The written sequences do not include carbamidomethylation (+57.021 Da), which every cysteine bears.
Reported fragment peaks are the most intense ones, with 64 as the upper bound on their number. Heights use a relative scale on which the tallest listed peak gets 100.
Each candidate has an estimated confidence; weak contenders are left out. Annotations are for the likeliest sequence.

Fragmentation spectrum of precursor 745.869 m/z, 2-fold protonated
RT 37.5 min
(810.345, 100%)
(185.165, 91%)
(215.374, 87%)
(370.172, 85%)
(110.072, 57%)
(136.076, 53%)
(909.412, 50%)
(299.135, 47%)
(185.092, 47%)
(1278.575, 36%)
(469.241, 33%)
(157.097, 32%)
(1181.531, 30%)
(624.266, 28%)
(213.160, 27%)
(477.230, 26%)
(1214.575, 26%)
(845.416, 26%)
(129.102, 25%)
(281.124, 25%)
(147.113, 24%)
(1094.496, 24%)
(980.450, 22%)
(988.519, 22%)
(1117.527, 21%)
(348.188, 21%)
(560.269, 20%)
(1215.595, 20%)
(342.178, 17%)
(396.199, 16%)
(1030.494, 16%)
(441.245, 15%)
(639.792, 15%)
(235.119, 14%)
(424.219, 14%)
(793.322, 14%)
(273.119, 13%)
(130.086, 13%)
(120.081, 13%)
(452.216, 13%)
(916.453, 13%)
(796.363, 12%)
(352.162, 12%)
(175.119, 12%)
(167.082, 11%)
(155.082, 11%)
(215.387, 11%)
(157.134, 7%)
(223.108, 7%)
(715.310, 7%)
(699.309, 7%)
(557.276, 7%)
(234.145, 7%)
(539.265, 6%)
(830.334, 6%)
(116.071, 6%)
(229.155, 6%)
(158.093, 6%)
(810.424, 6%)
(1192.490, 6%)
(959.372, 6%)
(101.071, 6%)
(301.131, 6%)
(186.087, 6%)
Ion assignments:
147.113 y1 +K
234.145 y2 +S
348.188 y3 +N
477.230 y4 +E
624.266 y5 +M[Oxidation]
810.345 y6 +W
909.412 y7 +V
980.450 y8 +A
1094.496 y9 +N
1181.531 y10 +S
1278.575 y11 +P
639.792 y11(2+)
213.160 b2 +VL
129.102 y1-H2O
130.086 y1-NH3
560.269 y5-CH4SO
793.322 y6-NH3
845.416 y7-CH4SO
916.453 y8-CH4SO
1030.494 y9-CH4SO
1117.527 y10-CH4SO
1214.575 y11-CH4SO
185.165 a2
273.119 int. SNA
281.124 int. PSN-H2O
299.135 int. PSN
370.172 int. PSNA
469.241 int. PSNAV
Top hit: VLPSNAVWM[Oxidation]ENSK [confident, 99%]
Modified residues: oxidation on M9 | Chemical formula: C65H103N17O21S | Matched intensity: 60% | Taxon: Homo sapiens | Stretches of unproven order: V1-L2

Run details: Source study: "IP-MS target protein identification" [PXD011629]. Antibody cross-linked to CNBr-activated Sepharose 4B, pull-down from membrane or nuclear extracts; target band excised from Coomassie-stained SDS-PAGE, in-gel digested; LC-MS/MS on Q Exactive or LTQ Orbitrap Velos. Recorded for this sample: material: SDS-PAGE gel band of immunoprecipitate; treatment: immunoprecipitation with monoclonal antibody; extract: antibody pull-down, in-gel digest. The digestion used trypsin. The data were collected using HCD fragmentation.